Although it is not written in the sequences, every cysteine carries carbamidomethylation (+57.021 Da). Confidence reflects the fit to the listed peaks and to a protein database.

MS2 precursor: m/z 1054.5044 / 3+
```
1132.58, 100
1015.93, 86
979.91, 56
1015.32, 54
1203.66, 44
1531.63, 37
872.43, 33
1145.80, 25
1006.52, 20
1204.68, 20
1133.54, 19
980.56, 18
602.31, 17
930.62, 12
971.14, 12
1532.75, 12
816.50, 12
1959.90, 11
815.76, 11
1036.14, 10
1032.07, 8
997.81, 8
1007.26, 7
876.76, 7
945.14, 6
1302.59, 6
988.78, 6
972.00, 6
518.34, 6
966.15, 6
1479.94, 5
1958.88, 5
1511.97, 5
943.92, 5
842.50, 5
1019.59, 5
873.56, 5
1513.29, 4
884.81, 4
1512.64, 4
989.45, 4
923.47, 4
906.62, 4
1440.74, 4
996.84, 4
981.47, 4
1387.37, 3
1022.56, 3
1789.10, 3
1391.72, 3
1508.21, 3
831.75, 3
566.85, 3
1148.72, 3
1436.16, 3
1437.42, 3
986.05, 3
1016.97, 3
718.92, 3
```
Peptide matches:
  ELDILFTAETHNFPCAVAPYPGAETGAGGR - 90%
Chemical formula: C140H209N37O45S
Precursor mass error: -0.3 ppm
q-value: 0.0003
Precursor neutral mass: 3160.491 Da
Order not shown by the fragments: E1-F13, P14-A16, P19-Y20, P21-A27, G28-R30
Fragment ions: y12++ 566.85 | y13++ 602.31 | y17++ 815.76 | y10 872.43 | y10 13C 873.56 | b16++ 930.62 | b17-H2O++ 971.14 | b17++ 979.91 | b18++ 1015.93 | y12 1132.58 | b20++ 1145.80 | y13 1203.66 | y13 13C 1204.68 | y14 1302.59 | b27++ 1437.42 | b13 1531.63 | b13 13C 1532.75 | b17 1958.88

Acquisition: Sampled organism(s): Oryza sativa. Digested with trypsin. MS/MS acquired on LTQ Orbitrap. Expect fragment mass errors of up to 0.5 m/z.